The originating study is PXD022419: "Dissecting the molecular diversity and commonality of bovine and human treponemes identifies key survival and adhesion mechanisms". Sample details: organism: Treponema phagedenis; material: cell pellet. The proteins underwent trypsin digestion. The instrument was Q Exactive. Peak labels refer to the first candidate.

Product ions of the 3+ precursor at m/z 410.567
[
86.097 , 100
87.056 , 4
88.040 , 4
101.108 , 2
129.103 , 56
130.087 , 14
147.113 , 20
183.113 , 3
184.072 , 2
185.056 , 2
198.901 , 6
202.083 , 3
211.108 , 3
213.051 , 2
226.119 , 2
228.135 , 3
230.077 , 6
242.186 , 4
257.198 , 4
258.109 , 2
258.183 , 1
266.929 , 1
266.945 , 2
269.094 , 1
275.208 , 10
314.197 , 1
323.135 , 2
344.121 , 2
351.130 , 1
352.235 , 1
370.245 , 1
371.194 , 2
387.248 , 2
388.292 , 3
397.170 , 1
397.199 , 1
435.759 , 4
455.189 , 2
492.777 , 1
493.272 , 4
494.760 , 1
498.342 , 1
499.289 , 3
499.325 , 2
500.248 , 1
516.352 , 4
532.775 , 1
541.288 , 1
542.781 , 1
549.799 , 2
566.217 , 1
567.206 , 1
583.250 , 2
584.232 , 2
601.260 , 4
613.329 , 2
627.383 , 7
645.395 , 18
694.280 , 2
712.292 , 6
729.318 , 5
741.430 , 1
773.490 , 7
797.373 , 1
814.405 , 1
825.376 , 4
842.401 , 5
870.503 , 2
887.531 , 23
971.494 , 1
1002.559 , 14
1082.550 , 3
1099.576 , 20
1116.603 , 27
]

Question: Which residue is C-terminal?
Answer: K (lysine).

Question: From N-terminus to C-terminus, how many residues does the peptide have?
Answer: Residue count: 10.

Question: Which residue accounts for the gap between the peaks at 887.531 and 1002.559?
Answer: gap=115.028; residue=aspartate (D); residue mass=115.027

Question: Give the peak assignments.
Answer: 147.113 (y1); 275.208 (y2); 388.292 (y3); 516.352 (y4); 645.395 (y5); 773.490 (y6); 387.248 (y6^2); 887.531 (y7); 1002.559 (y8); 1116.603 (y9); 228.135 (b2); 842.401 (b7); 129.103 (y1-H2O); 130.087 (y1-NH3); 257.198 (y2-H2O); 258.183 (y2-NH3); 498.342 (y4-H2O); 499.325 (y4-NH3); 627.383 (y5-H2O); 314.197 (y5-H2O^2); 870.503 (y7-NH3); 435.759 (y7-NH3^2); 492.777 (y8-H2O^2); 493.272 (y8-NH3^2); 1099.576 (y9-NH3); 549.799 (y9-H2O^2); 211.108 (b2-NH3); 825.376 (b7-NH3); 814.405 (a7); 202.083 (ND-CO internal); 230.077 (ND internal); 242.186 (IK internal); 258.109 (EQ internal); 344.121 (NDN internal); 370.245 (QIK internal); 371.194 (EQI internal); 499.289 (KEQI internal); 500.248 (NKEQ internal); 86.097 (imm(L/I)); 87.056 (imm(N)); 88.040 (imm(D)); 101.108 (imm(K))

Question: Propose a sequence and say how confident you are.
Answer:
* INDNKEQIKK	0.99

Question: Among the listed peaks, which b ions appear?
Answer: b2 and b7.